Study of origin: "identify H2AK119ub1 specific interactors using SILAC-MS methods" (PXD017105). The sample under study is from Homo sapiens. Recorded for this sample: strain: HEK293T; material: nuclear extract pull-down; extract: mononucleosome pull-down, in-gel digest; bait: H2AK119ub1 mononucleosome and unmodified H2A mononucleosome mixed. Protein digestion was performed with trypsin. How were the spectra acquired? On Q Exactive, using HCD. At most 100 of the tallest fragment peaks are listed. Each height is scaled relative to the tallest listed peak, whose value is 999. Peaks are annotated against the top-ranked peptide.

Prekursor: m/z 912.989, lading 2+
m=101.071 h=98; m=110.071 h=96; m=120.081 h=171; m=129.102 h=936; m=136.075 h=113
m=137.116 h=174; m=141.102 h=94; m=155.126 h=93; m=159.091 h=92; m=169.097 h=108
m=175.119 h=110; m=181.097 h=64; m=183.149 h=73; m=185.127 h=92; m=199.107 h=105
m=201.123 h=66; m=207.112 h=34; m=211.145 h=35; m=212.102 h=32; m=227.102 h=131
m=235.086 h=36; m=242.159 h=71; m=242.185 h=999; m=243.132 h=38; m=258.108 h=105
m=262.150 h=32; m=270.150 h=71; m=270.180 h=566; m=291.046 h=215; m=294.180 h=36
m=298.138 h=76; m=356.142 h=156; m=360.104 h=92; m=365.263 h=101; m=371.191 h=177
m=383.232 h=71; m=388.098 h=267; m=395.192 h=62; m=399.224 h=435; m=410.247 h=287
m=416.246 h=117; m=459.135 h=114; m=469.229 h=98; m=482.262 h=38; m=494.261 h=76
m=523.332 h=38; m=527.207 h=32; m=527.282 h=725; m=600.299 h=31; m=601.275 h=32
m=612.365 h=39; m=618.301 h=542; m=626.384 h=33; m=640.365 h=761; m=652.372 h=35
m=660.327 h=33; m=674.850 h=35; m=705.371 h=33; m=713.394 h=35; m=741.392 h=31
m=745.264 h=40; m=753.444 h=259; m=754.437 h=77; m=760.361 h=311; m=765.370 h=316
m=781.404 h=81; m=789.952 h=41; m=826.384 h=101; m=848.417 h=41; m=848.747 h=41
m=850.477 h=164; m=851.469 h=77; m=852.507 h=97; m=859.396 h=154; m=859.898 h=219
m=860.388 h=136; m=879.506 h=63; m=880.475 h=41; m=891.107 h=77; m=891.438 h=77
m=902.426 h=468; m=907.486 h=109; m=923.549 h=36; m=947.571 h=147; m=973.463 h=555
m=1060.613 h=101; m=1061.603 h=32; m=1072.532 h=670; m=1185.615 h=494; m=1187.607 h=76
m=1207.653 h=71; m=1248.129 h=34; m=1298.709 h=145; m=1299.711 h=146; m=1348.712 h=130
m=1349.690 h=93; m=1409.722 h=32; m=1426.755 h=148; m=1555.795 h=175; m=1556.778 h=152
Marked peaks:
| m/z | ion |
|---|---|
| 175.119 | y1 +R |
| 262.150 | y2 +S |
| 618.301 | y5 +PMQ |
| 765.370 | y6 +F |
| 902.426 | y7 +H |
| 973.463 | y8 +A |
| 1072.532 | y9 +V |
| 1185.615 | y10 +I |
| 1298.709 | y11 +L |
| 1426.755 | y12 +Q |
| 1555.795 | y13 +E |
| 270.180 | b2 +[Carbamidomethyl]-VL |
| 399.224 | b3 +E |
| 527.282 | b4 +Q |
| 640.365 | b5 +L |
| 753.444 | b6 +I |
| 923.549 | b8 +VA |
| 1060.613 | b9 +H |
| 601.275 | y5-NH3 |
| 1409.722 | y12-NH3 |
| 705.371 | y12-NH3²⁺ |
| 129.102 | a1 |
| 242.185 | a2 |
| 612.365 | a5 |
| 243.132 | int LE |
| 258.108 | int EQ |
| 371.191 | int LEQ |
| 101.071 | imm. Q |
| 110.071 | imm. H |
| 120.081 | imm. F |
| 1299.711 | y11 isotope |
Leading candidate: [Carbamidomethyl]-VLEQLIVAHFPMQSR (moderate)
Observed mass: 1823.963 Da